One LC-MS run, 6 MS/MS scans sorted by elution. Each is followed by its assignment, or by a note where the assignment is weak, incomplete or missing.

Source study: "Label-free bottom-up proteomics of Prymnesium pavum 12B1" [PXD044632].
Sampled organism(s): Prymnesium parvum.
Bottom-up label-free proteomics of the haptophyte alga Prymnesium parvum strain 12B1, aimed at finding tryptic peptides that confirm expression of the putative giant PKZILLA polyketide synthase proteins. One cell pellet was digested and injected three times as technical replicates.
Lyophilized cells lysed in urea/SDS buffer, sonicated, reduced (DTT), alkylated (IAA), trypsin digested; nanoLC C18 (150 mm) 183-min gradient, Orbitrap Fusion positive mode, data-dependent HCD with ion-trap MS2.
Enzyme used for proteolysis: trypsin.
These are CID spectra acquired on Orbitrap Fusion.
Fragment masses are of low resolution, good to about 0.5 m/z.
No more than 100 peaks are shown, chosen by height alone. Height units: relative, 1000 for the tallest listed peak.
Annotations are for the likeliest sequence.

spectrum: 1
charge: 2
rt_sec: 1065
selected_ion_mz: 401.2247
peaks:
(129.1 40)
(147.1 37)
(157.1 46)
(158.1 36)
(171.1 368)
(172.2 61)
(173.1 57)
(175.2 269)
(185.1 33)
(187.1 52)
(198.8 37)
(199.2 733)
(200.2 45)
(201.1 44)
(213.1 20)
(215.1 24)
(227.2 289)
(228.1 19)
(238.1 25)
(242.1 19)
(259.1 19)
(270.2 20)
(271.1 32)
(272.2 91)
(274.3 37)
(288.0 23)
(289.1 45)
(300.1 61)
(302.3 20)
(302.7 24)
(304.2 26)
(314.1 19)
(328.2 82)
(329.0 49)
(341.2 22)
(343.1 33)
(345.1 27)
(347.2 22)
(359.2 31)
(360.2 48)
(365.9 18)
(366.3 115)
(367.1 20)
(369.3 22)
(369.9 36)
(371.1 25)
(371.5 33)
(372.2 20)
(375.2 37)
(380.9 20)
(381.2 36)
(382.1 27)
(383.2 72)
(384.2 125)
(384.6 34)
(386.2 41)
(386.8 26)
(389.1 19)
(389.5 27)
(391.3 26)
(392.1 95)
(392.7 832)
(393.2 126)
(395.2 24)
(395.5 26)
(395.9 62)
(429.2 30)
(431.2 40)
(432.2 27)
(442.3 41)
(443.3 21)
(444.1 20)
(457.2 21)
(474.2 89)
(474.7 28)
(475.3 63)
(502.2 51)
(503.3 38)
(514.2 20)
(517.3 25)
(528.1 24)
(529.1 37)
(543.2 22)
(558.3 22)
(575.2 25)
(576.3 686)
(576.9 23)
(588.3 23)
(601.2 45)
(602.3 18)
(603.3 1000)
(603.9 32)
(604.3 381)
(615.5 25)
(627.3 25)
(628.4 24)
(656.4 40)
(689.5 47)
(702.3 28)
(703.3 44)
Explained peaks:
- y1-H2O, 157.1
- a2, 171.1
- y1, 175.2
- b2, 199.2
- y2, 274.3
- b3, 328.2
- y3, 345.1
- precursor-H2O(2+), 392.1
- precursor-NH3(2+), 393.2
- b4, 457.2
- y4, 474.2
- y5, 603.3
- b6, 627.3
Candidate: VVEEAVR [0.65]
Neutral mass: 800.435 Da

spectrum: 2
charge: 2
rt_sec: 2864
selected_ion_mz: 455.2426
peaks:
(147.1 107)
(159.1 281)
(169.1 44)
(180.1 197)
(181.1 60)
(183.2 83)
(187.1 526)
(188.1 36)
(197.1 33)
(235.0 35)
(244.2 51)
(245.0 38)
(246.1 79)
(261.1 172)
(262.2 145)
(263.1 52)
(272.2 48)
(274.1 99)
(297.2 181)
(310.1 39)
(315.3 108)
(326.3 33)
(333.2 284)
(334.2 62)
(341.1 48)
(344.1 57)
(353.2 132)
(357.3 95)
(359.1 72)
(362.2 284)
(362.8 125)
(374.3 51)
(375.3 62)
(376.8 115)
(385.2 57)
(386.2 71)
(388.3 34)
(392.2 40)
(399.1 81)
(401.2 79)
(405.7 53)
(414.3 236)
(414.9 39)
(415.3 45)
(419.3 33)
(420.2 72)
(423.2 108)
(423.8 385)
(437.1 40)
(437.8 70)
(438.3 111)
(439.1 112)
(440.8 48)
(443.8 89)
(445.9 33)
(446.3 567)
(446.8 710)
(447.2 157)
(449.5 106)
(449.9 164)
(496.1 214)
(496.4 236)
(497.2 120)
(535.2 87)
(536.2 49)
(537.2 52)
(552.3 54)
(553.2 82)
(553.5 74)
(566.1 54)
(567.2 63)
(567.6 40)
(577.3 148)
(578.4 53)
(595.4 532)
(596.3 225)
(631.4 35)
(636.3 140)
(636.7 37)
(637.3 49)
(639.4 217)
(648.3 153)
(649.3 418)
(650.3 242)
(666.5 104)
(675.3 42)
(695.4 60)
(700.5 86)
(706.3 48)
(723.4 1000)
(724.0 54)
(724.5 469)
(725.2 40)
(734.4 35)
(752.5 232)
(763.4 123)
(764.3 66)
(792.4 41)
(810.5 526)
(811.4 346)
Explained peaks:
- y1, 147.1
- b2-H2O, 169.1
- b2, 187.1
- b3-H2O, 297.2
- b3, 315.3
- y2, 333.2
- y5(2+), 362.2
- b4, 414.3
- precursor-H2O(2+), 446.3
- y3, 496.4
- b5, 577.3
- y4, 595.4
- y4 isotope, 596.3
- y5, 723.4
- b6, 763.4
- b6 isotope, 764.3
- y6-H2O, 792.4
- y6, 810.5
- y6 isotope, 811.4
Candidate: VSQVYWK [0.90]
Formula: C44H64N10O11 | Error: -5.4 ppm | Neutral mass: 908.471 Da | Residues whose order the peaks leave open: none

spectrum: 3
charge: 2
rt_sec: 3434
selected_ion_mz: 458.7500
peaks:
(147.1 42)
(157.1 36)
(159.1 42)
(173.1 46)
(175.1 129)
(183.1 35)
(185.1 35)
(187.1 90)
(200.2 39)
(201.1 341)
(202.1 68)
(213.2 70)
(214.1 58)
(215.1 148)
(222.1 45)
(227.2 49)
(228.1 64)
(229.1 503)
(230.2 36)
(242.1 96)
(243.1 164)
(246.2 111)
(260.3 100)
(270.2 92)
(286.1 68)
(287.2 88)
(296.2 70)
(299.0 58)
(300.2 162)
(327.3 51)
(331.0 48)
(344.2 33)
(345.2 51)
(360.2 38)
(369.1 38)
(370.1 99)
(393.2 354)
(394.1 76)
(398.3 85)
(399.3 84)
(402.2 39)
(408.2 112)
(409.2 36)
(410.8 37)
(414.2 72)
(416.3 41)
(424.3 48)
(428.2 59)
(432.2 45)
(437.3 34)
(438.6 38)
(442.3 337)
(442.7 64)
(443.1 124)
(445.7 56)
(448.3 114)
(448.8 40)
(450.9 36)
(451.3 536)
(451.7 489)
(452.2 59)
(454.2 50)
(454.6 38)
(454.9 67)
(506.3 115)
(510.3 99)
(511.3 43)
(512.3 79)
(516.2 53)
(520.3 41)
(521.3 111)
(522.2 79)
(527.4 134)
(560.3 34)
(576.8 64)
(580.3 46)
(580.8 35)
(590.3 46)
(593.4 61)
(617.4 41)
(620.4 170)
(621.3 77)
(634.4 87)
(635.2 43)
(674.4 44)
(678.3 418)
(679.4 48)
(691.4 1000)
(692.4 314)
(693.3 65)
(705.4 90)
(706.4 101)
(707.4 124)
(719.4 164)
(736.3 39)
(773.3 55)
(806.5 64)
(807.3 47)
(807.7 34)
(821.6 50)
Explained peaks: no ion series assigned
Candidate: no reliable match
Neutral mass: 915.485 Da

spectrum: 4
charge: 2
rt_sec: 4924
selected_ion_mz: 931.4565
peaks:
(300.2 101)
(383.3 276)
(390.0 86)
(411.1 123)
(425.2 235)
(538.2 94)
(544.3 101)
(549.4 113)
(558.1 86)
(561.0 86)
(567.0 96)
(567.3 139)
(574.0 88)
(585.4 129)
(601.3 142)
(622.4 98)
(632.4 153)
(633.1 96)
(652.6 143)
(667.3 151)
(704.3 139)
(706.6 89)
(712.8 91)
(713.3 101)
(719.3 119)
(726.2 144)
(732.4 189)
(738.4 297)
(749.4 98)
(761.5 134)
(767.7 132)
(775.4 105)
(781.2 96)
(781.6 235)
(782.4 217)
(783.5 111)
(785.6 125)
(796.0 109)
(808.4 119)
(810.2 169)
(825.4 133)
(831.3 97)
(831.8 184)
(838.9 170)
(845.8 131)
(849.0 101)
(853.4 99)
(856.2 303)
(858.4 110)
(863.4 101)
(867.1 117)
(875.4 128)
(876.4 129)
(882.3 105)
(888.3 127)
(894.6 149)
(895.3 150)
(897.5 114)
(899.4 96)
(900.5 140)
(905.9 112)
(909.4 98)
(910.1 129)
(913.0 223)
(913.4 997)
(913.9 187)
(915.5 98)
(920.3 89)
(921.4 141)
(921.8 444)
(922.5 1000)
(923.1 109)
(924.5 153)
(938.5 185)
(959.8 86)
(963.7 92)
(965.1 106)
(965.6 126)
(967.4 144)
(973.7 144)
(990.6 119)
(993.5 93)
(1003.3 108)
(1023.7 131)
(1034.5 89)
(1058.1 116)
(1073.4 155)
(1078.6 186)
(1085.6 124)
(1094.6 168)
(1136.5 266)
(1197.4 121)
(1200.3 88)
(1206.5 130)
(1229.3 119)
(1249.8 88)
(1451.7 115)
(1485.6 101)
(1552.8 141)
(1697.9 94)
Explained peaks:
- y3, 411.1
- precursor-H2O(2+), 922.5
- b7, 924.5
- y8, 938.5
- y9, 1094.6
- b9, 1136.5
- b10, 1249.8
- b12, 1451.7
- b13, 1552.8
- b14-H2O, 1697.9
Candidate: ITYFQDRPDIMATYK [0.80]
Neutral mass: 1860.898 Da

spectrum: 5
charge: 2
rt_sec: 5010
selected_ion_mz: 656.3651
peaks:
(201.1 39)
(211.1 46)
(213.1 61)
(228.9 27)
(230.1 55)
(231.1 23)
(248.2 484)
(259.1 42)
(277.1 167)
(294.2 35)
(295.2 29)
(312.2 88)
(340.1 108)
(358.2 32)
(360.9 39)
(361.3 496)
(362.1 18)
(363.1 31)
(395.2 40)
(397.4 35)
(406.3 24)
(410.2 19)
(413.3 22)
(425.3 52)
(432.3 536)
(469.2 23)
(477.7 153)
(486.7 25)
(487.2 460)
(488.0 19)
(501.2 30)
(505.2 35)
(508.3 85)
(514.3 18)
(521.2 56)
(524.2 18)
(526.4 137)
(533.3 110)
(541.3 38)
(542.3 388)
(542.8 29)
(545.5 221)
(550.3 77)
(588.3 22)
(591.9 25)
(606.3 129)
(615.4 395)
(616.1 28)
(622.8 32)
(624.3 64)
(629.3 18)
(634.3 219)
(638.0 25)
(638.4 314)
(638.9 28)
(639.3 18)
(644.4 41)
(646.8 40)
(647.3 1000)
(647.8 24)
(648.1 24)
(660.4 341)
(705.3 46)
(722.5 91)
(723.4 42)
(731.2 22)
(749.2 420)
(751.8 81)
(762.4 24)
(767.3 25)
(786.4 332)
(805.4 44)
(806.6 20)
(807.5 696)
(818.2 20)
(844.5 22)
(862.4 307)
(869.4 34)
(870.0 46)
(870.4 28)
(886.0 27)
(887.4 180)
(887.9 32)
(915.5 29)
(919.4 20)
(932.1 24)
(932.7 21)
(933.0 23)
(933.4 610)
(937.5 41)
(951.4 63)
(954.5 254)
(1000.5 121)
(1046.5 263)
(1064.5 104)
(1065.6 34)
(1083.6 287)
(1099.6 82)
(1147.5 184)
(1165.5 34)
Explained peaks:
- b2, 213.1
- b3-H2O, 294.2
- b3, 312.2
- a4, 397.4
- b4, 425.3
- y3, 501.2
- b5-H2O, 508.3
- b5, 526.4
- y4, 588.3
- precursor-H2O(2+), 647.3
- y6, 786.4
- y7-H2O, 869.4
- y7, 887.4
- y8, 1000.5
- y9, 1099.6
Candidate: VLVLTPTSYYR [0.80]
Neutral mass: 1310.716 Da

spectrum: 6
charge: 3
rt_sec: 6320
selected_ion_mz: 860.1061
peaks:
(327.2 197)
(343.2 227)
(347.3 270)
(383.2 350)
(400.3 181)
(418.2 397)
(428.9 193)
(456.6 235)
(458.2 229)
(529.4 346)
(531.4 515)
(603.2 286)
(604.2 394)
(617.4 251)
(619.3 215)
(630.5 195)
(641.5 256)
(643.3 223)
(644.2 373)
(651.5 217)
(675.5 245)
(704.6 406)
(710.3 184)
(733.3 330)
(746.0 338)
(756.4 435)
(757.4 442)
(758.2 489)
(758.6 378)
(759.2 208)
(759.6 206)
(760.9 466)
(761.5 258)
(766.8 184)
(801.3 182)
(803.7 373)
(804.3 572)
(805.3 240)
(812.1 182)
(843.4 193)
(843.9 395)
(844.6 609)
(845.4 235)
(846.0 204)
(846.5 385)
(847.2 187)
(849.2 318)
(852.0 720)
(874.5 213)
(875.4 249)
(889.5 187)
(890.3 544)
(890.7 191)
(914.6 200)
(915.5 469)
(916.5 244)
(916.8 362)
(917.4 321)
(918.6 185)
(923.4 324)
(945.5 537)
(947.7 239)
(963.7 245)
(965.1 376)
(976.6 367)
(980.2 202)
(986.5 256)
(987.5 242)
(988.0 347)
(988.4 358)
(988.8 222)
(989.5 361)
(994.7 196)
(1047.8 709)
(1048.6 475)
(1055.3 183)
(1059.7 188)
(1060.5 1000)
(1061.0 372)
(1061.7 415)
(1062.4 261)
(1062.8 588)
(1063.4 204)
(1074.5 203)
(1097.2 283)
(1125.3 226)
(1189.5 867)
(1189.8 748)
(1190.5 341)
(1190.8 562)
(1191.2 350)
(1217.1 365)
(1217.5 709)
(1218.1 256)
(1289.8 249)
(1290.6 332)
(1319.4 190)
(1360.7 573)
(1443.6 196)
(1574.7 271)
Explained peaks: no ion series assigned
Candidate: not identified
Neutral mass: 2577.296 Da